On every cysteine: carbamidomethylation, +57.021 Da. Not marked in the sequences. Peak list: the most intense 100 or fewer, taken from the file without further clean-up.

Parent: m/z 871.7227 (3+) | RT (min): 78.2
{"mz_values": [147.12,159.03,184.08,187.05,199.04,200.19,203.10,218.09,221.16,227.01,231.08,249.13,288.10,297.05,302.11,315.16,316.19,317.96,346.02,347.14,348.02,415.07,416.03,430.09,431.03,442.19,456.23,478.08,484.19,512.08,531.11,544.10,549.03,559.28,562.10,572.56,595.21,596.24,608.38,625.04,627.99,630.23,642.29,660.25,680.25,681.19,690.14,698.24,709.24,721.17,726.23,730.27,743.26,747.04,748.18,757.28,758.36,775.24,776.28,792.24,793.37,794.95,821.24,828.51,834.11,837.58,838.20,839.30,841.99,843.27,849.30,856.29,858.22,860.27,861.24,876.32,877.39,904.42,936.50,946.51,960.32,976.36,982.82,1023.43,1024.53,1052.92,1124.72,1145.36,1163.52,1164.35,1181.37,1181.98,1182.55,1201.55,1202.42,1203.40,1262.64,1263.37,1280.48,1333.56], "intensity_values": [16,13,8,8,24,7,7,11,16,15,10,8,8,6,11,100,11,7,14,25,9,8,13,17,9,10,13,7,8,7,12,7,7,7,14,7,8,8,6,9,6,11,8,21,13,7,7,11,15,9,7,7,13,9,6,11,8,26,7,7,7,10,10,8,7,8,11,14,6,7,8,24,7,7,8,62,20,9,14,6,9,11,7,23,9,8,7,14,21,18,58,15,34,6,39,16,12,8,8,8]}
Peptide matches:
1. LLNN[Deamidated]WDVCADMVGTFTDTEDPAK (uncertain, 50%)
2. LLN[Deamidated]NWDVCADMVGTFTDTEDPAK (uncertain, 50%)
Neutral mass: 2612.146 Da
Labelled peaks for the first candidate:
147.12	y_1
218.09	y_2
315.16	y_3
430.09	y_4
559.28	y_5
660.25	y_6
775.24	y_7
876.32	y_8
1023.43	y_9
1181.37	y_11
1280.48	y_12
227.01	b_2
456.23	b_4
757.28	b_6
856.29	b_7
1202.42	b_10
1333.56	b_11
297.05	y_3-H2O
858.22	y_8-H2O
839.30	b_7-NH3
860.27	b_15-H2O^2
199.04	a_2
159.03	Imm-W
776.28	y_7 iso1
877.39	y_8 iso1
1024.53	y_9 iso1
1203.40	b_10 iso1

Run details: Digested with trypsin. Peptide fragmentation: HCD. Fragment masses are of low resolution, good to about 0.5 m/z.